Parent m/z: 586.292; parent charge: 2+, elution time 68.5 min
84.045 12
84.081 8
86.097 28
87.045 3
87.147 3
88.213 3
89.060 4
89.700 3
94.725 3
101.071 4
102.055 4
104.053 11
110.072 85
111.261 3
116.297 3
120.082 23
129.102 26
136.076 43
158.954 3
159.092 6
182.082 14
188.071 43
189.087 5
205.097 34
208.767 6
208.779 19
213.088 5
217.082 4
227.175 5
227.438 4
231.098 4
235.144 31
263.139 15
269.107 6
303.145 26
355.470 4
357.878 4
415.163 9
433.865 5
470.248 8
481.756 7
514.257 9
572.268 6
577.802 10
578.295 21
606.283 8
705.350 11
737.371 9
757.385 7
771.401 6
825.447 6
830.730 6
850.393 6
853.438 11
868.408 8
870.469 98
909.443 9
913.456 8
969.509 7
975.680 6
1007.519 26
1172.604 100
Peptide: VYTVHHMVW
ID confidence: high
Mods: none
Theoretical neutral mass: 1170.5644 Da
Protein match: Microtubule-associated serine/threonine-protein kinase 2 (MAST2, Q6P0Q8)
Order not shown by the fragments: V1-Y2, T3-H5
Fragment matches: 205.097 y1 +W | 572.268 y4 +HMV | 909.443 y7 +TVH | 263.139 b2 +VY | 737.371 b6 | 868.408 b7 +M | 850.393 b7-H2O | 235.144 a2 | 104.053 imm(M) | 110.072 imm(H) | 136.076 imm(Y) | 159.092 imm(W)

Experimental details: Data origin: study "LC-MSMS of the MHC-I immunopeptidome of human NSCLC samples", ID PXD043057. The analysed material came from Homo sapiens. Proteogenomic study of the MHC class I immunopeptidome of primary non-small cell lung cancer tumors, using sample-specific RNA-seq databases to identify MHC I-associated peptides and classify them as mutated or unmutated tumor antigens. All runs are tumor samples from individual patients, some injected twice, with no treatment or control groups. Recorded for this sample: material: lung tumor tissue; clinical group: non-small cell lung carcinoma; extract: MHC class I immunoprecipitation (W6/32), eluted peptides. No enzymatic digestion preceded the measurement of these peptides. Tandem mass spectra were obtained on orbitrap.